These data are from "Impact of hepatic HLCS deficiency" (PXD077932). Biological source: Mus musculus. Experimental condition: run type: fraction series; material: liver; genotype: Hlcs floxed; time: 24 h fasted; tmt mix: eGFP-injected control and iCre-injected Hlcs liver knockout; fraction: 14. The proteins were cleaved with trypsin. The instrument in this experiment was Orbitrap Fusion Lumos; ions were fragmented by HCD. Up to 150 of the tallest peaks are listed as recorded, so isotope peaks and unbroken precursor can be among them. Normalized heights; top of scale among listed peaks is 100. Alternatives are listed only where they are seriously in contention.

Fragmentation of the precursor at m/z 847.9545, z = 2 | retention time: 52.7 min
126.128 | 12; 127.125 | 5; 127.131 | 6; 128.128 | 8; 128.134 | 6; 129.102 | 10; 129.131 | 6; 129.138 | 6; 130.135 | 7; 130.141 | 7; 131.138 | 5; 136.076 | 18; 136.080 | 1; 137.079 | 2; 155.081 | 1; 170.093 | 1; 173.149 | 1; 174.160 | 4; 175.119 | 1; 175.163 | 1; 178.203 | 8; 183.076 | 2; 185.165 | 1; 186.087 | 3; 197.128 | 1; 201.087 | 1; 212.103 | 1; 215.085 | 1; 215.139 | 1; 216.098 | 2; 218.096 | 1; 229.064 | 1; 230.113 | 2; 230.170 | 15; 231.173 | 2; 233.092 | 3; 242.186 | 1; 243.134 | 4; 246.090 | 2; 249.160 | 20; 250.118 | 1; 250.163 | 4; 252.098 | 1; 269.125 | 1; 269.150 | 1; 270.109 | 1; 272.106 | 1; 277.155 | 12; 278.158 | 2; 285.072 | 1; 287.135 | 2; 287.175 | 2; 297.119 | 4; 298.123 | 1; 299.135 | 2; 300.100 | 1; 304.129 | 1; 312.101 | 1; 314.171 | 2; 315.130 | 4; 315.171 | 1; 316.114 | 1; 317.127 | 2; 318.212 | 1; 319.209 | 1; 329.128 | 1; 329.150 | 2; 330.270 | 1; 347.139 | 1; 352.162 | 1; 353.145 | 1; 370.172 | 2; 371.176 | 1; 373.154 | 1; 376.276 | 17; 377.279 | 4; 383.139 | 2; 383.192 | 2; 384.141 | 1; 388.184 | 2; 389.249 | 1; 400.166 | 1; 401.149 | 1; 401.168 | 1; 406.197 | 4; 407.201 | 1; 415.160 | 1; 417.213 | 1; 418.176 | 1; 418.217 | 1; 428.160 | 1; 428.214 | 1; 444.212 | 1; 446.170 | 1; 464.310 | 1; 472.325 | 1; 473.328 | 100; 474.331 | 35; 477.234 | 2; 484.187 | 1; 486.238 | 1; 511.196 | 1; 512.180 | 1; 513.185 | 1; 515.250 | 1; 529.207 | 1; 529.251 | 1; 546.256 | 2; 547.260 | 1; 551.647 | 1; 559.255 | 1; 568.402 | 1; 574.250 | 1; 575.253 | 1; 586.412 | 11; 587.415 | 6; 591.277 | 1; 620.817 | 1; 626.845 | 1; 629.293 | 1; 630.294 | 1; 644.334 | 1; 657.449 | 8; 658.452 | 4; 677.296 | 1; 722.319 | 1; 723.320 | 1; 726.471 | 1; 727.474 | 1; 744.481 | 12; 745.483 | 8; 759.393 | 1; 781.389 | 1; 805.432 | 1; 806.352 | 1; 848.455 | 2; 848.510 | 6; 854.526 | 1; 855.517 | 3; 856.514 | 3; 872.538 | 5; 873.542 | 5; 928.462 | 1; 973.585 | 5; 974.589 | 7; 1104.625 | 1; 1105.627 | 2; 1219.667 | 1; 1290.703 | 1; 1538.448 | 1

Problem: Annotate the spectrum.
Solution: 376.276: y1 +K(tmt); 473.328: y2 +P; 586.412: y3 +L; 657.449: y4 +A; 744.481: y5 +S; 872.538: y6 +Q; 973.585: y7 +T; 1104.625: y8 +M; 277.155: b2 +YL; 406.197: b3 +E; 477.234: b4 +A; 591.277: b5 +N; 722.319: b6 +M; 568.402: y3-H2O; 726.471: y5-H2O; 854.526: y6-H2O; 855.517: y6-NH3; 388.184: b3-H2O; 574.250: b5-NH3; 249.160: a2; 183.076: int EA-H2O; 186.087: int AN; 201.087: int EA; 212.103: int TQ-H2O; 215.139: int LE-CO; 216.098: int QS; 218.096: int NM-CO; 230.113: int TQ; 243.134: int LE; 246.090: int NM; 269.125: int QSA-H2O; 287.135: int QSA; 297.119: int EAN-H2O; 314.171: int LEA; 315.130: int EAN; 317.127: int ANM; 329.128: int NMT-H2O; 347.139: int NMT; 418.176: int ANMT; 428.214: int LEAN; 446.170: int EANM; 136.076: immonium Y; 230.170: tag ion; 126.128: reporter; 127.125: reporter; 127.131: reporter; 128.128: reporter; 128.134: reporter; 129.131: reporter; 129.138: reporter; 130.135: reporter; 130.141: reporter; 131.138: reporter; 137.079: immonium Y iso1; 231.173: tag ion iso1; 250.163: a2 iso1; 278.158: b2 iso1; 298.123: int EAN-H2O iso1; 377.279: y1 iso1; 407.201: b3 iso1; 474.331: y2 iso1; 575.253: b5-NH3 iso1; 587.415: y3 iso1; 658.452: y4 iso1; 727.474: y5-H2O iso1; 745.483: y5 iso1; 856.514: y6-NH3 iso1; 873.542: y6 iso1

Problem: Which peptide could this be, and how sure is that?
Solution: YLEANMTQSALPK(tmt) (prob. 99%)

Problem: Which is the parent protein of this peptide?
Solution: Obg-like ATPase 1 (Ola1, Q9CZ30), residues 282 to 294.

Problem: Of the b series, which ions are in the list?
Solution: b2, b3, b4, b5 and b6.

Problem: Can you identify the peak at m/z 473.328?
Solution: The ion at m/z 473.328 is y2, corresponding to the last 2 residues (PK), charge 1+.